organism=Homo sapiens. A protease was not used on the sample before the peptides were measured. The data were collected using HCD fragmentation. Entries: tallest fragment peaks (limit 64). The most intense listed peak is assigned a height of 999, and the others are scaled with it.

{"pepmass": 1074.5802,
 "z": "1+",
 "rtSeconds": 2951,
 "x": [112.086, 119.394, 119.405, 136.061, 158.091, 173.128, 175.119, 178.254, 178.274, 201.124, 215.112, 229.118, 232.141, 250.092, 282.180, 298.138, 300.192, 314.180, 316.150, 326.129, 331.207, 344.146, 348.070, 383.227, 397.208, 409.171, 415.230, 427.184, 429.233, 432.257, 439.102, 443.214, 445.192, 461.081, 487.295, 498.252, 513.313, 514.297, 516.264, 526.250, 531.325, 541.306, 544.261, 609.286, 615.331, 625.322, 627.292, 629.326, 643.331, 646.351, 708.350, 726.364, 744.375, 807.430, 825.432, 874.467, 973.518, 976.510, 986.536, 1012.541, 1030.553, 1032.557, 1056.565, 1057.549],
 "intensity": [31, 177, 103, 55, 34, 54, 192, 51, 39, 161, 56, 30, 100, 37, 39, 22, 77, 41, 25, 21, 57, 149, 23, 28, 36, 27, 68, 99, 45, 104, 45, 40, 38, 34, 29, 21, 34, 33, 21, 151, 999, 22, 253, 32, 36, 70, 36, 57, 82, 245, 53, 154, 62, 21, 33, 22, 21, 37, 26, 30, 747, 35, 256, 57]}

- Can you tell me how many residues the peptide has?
  It has 10 residues.

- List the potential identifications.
  1. TVVEDVTVGR, 99%

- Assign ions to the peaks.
    112.086 Imm-R-17
  173.128 a2
  175.119 y1
  201.124 b2
  229.118 internal VE
  232.141 y2
  298.138 internal DVT-18
  300.192 b3
  316.150 internal DVT
  331.207 y3
  344.146 internal VED
  429.233 b4
  432.257 y4
  443.214 internal VVED
  445.192 internal EDVT
  513.313 y5-18
  514.297 y5-17
  516.264 a5
  526.250 b5-18
  531.325 y5
  544.261 b5
  615.331 a6
  625.322 b6-18
  629.326 y6-17
  643.331 b6
  646.351 y6
  726.364 b7-18
  744.375 b7
  825.432 b8-18
  874.467 y8
  1056.565 parent-18
  1057.549 parent-17

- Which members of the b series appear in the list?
  b2, b3, b4, b5, b6 and b7.